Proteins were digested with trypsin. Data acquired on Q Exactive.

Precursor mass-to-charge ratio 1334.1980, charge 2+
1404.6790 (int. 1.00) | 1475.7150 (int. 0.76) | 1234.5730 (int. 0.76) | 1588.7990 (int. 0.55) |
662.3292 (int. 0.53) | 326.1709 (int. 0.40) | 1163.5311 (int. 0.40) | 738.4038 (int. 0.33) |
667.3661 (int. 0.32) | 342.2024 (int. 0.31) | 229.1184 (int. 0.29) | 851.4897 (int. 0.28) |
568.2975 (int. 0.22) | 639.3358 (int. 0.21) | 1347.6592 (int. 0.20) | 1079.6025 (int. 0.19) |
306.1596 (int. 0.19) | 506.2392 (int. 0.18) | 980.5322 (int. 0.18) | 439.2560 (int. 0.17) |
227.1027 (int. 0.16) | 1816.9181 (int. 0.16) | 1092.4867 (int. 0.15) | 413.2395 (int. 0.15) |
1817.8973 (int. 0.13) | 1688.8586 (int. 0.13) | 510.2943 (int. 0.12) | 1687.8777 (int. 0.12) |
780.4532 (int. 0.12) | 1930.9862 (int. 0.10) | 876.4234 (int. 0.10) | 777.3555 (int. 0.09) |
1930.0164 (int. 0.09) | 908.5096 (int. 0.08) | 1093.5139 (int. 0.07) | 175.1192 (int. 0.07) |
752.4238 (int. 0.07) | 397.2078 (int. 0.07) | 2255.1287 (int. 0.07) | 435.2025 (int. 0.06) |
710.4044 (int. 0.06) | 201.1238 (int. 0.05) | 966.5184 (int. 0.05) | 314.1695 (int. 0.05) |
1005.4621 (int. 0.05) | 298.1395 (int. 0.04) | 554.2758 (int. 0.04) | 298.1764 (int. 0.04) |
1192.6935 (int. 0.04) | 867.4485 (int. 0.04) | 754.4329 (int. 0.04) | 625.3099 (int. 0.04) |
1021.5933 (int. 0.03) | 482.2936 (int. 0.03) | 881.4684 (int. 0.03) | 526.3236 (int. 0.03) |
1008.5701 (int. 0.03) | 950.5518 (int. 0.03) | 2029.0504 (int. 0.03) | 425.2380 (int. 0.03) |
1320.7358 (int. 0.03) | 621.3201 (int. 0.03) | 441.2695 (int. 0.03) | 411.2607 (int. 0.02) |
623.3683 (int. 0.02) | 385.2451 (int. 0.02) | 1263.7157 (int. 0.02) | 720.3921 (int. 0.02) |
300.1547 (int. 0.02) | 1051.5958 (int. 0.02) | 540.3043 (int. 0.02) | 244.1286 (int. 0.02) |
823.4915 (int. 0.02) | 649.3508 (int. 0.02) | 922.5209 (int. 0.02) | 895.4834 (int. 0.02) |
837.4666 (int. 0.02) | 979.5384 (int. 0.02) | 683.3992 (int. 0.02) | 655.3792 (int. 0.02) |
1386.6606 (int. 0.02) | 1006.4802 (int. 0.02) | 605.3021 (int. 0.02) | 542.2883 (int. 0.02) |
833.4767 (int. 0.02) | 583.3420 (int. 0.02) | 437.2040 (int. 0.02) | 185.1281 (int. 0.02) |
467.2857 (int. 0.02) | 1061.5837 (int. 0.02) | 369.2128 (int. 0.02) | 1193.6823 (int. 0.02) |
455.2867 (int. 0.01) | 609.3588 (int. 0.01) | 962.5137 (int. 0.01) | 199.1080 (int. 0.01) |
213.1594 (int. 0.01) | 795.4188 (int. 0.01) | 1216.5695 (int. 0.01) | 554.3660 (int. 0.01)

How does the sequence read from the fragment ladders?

The 2+ precursor ion, m/z 1334.1980, has neutral mass 2666.381 Da.

y series, read from the C-terminus, starting from water plus a proton (19.018):
y1 175.1192: +156.1014 = R
y2 306.1596: +131.0404 = M
y3 435.2025: +129.0429 = E
y4 506.2392: +71.0367 = A
y5 605.3021: +99.0629 = V
y6 662.3292: +57.0271 = G
y7 777.3555: +115.0263 = D
y8 876.4234: +99.0679 = V
y9 1005.4621: +129.0387 = E
y11 1163.5311: +158.0690 = a gap that fits A + S, or G + T (order open)
y12 1234.5730: +71.0419 = A
y13 1347.6592: +113.0862 = L/I
y14 1404.6790: +57.0198 = G
y15 1475.7150: +71.0360 = A
y16 1588.7990: +113.0840 = L/I
y17 1687.8777: +99.0787 = V
y18 1816.9181: +129.0404 = E
The last y ion falls 850.47 short of MH+, which corresponds to unidentified residues

We read the b series from the N-terminus, starting from a proton (1.007):
b2 229.1184: +228.1111 = a gap that fits D + L/I, or E + V, or M + P (order open)
b3 342.2024: +113.0840 = L/I
b4 413.2395: +71.0371 = A
b5 510.2943: +97.0548 = P
b6 639.3358: +129.0415 = E
b7 738.4038: +99.0680 = V
b8 851.4897: +113.0859 = L/I
b9 980.5322: +129.0425 = E
b10 1079.6025: +99.0703 = V
b11 1192.6935: +113.0910 = L/I
b12 1263.7157: +71.0222 = A
b13 1320.7358: +57.0201 = G

Putting the steps together: <228.1111>LAPEVLEVLAGLA<158.0690>EVDGVAEMR. This is not a full sequence. I and L are not distinguished.

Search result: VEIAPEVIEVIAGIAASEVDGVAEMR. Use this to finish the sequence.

VE accounts for the 228.1111 gap (calc. 228.111).
AS accounts for the 158.0690 gap (calc. 158.069).
Total: 2666.384 Da calculated, 2666.381 Da from the precursor.

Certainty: 99%
Interpreted peaks: y1 175.1192, y2 306.1596, y3 435.2025, y4 506.2392, y5 605.3021, y6 662.3292, y7 777.3555, y8 876.4234, y9 1005.4621, y11 1163.5311, y12 1234.5730, y13 1347.6592, y14 1404.6790, y15 1475.7150, y16 1588.7990, y17 1687.8777, y18 1816.9181, y20 2029.0504, b2 229.1184, b3 342.2024, b4 413.2395, b5 510.2943, b6 639.3358, b7 738.4038, b8 851.4897, b9 980.5322, b10 1079.6025, b11 1192.6935, b12 1263.7157, b13 1320.7358, y12-H2O 1216.5695, y14-H2O 1386.6606, b6-H2O 621.3201, b7-H2O 720.3921, b8-H2O 833.4767, b9-H2O 962.5137, b10-H2O 1061.5837, a2 201.1238, a4 385.2451, a5 482.2936, a7 710.4044, a8 823.4915, int. IA 185.1281, int. PE-CO 199.1080, int. VI 213.1594, int. PE 227.1027, int. APE 298.1395, int. VAE 300.1547, int. EIA 314.1695, int. PEV 326.1709, int. APEV 397.2078, int. PEVI 439.2560, int. VIEV 441.2695, int. IEVI 455.2867, int. PEVIE 568.2975, int. PEVIEV 667.3661